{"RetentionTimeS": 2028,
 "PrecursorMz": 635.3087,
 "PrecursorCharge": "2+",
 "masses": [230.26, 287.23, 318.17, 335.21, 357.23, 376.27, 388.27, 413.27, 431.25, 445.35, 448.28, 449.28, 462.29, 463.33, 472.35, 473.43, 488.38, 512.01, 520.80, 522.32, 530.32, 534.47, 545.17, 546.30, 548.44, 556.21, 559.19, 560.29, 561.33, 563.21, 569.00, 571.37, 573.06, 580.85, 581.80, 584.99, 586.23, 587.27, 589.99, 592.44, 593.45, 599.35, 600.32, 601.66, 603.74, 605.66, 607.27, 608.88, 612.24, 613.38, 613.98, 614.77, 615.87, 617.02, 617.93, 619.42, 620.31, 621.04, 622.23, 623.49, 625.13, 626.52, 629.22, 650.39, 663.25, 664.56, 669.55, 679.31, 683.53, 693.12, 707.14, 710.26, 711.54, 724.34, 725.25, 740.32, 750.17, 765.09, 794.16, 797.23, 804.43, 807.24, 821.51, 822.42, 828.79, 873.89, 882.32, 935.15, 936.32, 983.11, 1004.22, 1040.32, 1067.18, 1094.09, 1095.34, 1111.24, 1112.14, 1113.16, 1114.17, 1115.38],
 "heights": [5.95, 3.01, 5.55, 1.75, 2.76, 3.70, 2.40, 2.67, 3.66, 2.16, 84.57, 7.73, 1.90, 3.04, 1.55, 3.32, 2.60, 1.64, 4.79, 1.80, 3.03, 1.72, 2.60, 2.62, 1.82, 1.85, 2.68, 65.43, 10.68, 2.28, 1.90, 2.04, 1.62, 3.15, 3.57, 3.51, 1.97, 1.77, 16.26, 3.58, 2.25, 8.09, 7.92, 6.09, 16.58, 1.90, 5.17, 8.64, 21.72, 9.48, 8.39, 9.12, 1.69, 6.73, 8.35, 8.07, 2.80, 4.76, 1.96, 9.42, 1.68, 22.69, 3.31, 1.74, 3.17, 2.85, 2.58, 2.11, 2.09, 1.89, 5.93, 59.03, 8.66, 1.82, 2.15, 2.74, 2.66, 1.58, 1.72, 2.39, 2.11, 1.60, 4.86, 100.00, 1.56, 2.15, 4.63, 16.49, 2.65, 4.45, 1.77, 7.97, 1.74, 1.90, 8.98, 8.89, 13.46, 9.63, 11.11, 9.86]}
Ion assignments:
y3 +LC[+57.0215]R	448.28
y4 +D	563.21
y5 +F	710.26
y7 +GD	882.32
b1 +[+229.1629]-G	287.23
b2 +T	388.27
b3 +G	445.35
b4 +D	560.29
b6 +FD	822.42
b8 +LC[+57.0215]	1095.34
y2-NH3	318.17
y3-NH3	431.25
y4-H2O	545.17
y4-NH3	546.30
b6-H2O	804.43
precursor-H2O^2	626.52
y3+i	449.28
b4+i	561.33
Leading candidate: [+229.1629]-GTGDFDLC[+57.0215]R (99%)
Modifications: a TMT 6/10/11-plex tag on the N-terminus and carbamidomethylation on C8
Chemical formula: C50[13C]4H85N14[15N]O18S
Calculated mass: 1268.6022 Da
Precursor error: +0.5 ppm
Backbone bonds with an ion: 7 of 8
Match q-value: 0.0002
Observed mass: 1268.603 Da
Order taken from the database: L7-C8

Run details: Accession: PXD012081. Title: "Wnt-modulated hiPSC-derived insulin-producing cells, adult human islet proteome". Taxon: Homo sapiens. Sample conditions: run type: fraction series; material: hiPSC-derived pancreatic endocrine cells and adult pancreatic islets (mixed in TMT pool); extract: basic pH reversed-phase peptide fraction. The enzyme used for digestion was trypsin. Setup: Orbitrap Fusion, CID. Expect fragment mass errors of up to 0.5 m/z.